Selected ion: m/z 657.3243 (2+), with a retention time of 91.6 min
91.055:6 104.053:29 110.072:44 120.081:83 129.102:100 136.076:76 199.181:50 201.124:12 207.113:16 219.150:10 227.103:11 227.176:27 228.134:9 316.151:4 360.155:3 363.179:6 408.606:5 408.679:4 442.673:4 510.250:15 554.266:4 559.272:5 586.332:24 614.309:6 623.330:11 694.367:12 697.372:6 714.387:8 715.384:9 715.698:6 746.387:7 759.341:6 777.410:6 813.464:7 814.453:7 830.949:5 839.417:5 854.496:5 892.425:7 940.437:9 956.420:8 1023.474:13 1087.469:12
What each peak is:
imm F 120.081
a(2) 199.181
imm M 104.053
b(2) 227.176
y(4) 510.250
y(9)-CH4SO 1023.474
y(6) 694.367
y(9) 1087.469
y(5) 623.330
y(8) 956.420
y(8)-CH4SO 892.425
y(3) 363.179
LMD internal 360.155
Hits:
1. LLMDM[+15.9949]ALFMGR (prob. 50%)
2. LLM[+15.9949]DMALFMGR (prob. 50%)
Same sequence; the site is what is uncertain.
Protein match: Nuclear pore complex protein Nup98-Nup96 (Nup98, Q6PFD9)
Position in protein: 1130-1140
Species: Mus musculus

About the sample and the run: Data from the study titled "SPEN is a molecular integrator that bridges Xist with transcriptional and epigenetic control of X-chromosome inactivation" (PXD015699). The sample comes from Mus musculus. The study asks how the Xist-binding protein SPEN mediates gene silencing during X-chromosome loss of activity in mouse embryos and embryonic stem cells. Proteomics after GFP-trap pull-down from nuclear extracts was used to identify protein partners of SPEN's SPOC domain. Sample conditions: material: nuclear extract; extract: GFP-trap immunoprecipitate. Digestion protease: trypsin. Run on Q Exactive HF-X, fragmented with HCD.